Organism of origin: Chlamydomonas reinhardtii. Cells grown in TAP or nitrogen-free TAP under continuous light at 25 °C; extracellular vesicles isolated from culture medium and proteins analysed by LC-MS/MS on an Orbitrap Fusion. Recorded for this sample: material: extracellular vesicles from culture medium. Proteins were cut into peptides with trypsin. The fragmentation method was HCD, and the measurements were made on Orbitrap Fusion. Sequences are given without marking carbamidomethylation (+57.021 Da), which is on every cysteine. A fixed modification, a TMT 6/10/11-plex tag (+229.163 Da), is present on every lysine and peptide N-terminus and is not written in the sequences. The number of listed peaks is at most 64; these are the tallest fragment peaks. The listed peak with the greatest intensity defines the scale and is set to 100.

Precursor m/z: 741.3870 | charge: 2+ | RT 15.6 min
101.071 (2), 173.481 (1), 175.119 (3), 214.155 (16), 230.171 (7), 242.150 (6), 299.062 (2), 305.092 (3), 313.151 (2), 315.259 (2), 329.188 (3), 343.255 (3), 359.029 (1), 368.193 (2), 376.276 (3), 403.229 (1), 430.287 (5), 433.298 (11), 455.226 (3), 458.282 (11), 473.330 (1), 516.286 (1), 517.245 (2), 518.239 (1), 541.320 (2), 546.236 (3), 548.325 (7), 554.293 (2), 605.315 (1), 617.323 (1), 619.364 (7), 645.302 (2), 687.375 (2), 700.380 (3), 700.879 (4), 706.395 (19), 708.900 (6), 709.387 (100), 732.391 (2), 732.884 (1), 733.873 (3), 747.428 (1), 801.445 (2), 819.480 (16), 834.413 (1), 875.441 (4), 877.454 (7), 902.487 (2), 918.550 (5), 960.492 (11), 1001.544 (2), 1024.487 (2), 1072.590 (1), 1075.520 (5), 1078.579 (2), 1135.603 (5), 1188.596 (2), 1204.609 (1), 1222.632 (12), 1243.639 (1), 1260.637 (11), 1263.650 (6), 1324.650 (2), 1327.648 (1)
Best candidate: LDM[Oxidation]PYTVAGNR
Confidence: strong, 90%
Molecular formula: C61[13C]4H105N16[15N]O20S
Matched intensity: 46%
Order taken from the database: P4-T6, V7-N10
Marked peaks:
- 175.119: y_1
- 230.171: whole tag
- 315.259: a_1
- 343.255: b_1
- 430.287: a_2
- 458.282: b_2
- 516.286: y_5
- 541.320: b_3-CH4SO
- 605.315: b_3
- 709.387: precursor-CH4SO²⁺
- 877.454: y_8
- 902.487: b_6-CH4SO
- 960.492: y_9-CH4SO
- 1024.487: y_9
- 1072.590: b_8-CH4SO
- 1075.520: y_10-CH4SO